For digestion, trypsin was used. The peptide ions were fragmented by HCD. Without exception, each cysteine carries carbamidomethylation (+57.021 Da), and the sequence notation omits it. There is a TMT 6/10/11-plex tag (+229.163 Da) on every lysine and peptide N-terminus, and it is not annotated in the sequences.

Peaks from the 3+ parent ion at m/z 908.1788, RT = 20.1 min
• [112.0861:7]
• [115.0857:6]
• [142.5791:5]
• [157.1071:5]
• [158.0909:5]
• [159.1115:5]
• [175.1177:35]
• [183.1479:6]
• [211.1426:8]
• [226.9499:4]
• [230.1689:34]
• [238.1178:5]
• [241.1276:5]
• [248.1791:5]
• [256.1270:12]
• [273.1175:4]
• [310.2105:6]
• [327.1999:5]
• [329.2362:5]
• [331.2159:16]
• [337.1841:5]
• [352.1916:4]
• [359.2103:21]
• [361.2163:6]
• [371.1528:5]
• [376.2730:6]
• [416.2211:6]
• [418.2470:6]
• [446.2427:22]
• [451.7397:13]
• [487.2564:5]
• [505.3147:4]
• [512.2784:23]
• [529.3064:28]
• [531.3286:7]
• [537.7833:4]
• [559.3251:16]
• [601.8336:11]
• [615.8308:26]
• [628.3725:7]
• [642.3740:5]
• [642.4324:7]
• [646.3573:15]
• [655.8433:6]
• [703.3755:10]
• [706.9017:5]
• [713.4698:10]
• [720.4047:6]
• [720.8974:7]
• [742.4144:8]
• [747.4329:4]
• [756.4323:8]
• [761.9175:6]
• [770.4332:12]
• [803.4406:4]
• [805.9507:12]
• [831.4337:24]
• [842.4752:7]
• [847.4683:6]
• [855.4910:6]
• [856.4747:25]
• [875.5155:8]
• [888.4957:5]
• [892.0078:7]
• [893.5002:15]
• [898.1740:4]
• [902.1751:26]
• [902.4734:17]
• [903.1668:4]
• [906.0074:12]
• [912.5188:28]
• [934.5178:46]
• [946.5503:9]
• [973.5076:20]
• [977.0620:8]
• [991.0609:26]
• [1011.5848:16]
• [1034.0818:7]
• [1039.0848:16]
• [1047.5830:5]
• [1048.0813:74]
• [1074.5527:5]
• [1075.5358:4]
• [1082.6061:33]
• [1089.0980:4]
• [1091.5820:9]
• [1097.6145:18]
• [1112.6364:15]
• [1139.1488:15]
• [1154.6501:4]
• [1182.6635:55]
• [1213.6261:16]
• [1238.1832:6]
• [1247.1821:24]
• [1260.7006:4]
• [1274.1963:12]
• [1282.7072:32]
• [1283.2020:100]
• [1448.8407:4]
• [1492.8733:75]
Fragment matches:
175.1177 y1
361.2163 y3
529.3064 y5
628.3725 y6
742.4144 y7
855.4910 y8
912.5188 y9
1011.5848 y10
1112.6364 y11
1492.8733 y15
875.5155 y17²⁺
946.5503 y19²⁺
1039.0848 y21²⁺
1082.6061 y22²⁺
1139.1488 y23²⁺
1182.6635 y24²⁺
359.2103 b1
446.2427 b2
559.3251 b3
646.3573 b4
703.3755 b5
831.4337 b6
902.4734 b7
973.5076 b8
1074.5527 b9
615.8308 b10²⁺
720.8974 b12²⁺
770.4332 b13²⁺
805.9507 b14²⁺
856.4747 b15²⁺
906.0074 b16²⁺
934.5178 b17²⁺
991.0609 b18²⁺
1048.0813 b19²⁺
1097.6145 b20²⁺
157.1071 y1-H2O
158.0909 y1-NH3
512.2784 y5-NH3
1213.6261 b10-NH3
655.8433 b11-NH3²⁺
761.9175 b13-NH3²⁺
847.4683 b15-H2O²⁺
1089.0980 b20-NH3²⁺
331.2159 a1
418.2470 a2
531.3286 a3
803.4406 a6
902.1751 prec-H2O³⁺
183.1479 internal PL-CO
211.1426 internal PL
238.1178 internal PAS-H2O
256.1270 internal PAS
273.1175 internal SGQ
310.2105 internal PLV
327.1999 internal LNV
112.0861 R-NH3 immonium
230.1689 tag ion
Peptide: ESLSGQAATRPLVATVGLNVPASVR
Conf.: 99%
Modified residues: only the fixed ones | Chemical formula: C115[13C]4H205N34[15N]O37